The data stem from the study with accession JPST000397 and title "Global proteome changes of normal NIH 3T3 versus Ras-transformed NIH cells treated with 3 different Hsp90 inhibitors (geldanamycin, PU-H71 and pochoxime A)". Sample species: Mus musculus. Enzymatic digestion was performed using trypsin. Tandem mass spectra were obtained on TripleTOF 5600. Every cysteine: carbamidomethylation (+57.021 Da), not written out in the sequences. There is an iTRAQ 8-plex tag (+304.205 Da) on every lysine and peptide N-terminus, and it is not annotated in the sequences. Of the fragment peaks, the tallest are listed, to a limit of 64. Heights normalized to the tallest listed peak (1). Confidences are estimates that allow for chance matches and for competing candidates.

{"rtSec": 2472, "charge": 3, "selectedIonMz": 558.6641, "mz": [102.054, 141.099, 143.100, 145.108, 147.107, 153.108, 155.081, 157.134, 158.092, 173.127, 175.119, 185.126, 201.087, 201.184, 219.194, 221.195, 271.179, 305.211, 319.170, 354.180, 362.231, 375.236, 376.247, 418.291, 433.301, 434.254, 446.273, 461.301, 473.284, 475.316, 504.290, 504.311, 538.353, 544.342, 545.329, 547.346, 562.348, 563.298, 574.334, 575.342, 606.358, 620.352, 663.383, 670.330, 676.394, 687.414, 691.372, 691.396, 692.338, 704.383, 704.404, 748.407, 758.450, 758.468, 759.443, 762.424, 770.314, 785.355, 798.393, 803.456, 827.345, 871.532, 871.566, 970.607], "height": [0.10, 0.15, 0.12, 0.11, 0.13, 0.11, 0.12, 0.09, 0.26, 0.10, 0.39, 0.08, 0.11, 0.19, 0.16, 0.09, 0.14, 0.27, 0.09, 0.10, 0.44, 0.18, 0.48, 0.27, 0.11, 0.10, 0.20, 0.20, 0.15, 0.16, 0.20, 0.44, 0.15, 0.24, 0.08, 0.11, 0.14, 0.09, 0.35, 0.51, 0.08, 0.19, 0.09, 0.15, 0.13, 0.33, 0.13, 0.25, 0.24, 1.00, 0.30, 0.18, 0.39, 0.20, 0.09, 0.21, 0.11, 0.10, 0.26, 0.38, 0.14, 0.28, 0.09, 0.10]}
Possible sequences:
  AQAEVLALQASLR, probability 99%
Elemental formula: C66[13C]7H128N21[15N]O22
Precursor mass error: -4.4 ppm
Bonds covered: 11 of 12
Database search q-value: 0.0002
Protein: Transforming acidic coiled-coil-containing protein 3 (Tacc3, Q9JJ11)
Residues: 582-594
Taxon: Mus musculus
Precursor neutral mass: 1672.970 Da
Matched peaks: 175.12 y1; 375.24 y3; 446.27 y4; 574.33 y5; 687.41 y6; 758.45 y7; 871.53 y8; 970.61 y9; 376.25 b1; 504.31 b2; 575.34 b3; 704.38 b4; 803.46 b5; 158.09 y1-NH3; 271.18 y2-NH3; 547.35 a3; 676.39 a4; 201.09 internal AE; 102.05 E immonium; 305.21 cleaved tag